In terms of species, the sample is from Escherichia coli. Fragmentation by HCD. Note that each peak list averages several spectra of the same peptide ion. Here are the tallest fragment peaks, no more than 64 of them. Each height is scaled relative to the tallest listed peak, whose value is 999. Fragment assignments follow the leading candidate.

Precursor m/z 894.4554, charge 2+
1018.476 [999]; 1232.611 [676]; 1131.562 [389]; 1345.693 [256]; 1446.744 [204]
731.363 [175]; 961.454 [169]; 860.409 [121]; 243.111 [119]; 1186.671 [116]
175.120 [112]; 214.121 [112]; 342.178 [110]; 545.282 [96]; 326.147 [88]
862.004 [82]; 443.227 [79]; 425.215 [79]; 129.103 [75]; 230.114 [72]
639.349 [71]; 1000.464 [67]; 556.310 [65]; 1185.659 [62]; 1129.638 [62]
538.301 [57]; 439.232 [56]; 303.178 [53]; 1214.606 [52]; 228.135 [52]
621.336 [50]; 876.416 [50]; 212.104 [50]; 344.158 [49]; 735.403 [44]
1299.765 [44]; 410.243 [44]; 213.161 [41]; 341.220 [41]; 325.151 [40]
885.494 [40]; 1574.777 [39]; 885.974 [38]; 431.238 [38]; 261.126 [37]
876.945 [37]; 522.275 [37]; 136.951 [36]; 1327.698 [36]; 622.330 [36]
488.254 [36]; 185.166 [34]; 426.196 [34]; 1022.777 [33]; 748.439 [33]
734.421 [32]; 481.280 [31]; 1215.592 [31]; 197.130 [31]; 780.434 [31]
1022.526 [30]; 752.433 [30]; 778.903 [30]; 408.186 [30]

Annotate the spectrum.
y1 at 175.120; y2 at 303.178; y3 at 431.238; y4 at 545.282; y5 at 731.363; y6 at 860.409; y7 at 961.454; y8 at 1018.476; y9 at 1131.562; y10 at 1232.611; y11 at 1345.693; y12 at 1446.744; b2 at 214.121; b3 at 342.178; b4 at 443.227; b5 at 556.310; y8-H2O at 1000.464; y10-H2O at 1214.606; y10-NH3 at 1215.592; y13-H2O 2+ at 778.903; b3-NH3 at 325.151; b4-H2O at 425.215; b4-NH3 at 426.196; b5-H2O at 538.301; b6-H2O at 639.349; b7-H2O at 752.433; internal QT-H2O at 212.104; internal QT at 230.114; internal NQ at 243.111; internal NQT-H2O at 326.147; internal NQT at 344.158

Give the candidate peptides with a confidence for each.
VNQTLTLGTEWNQQR - 99%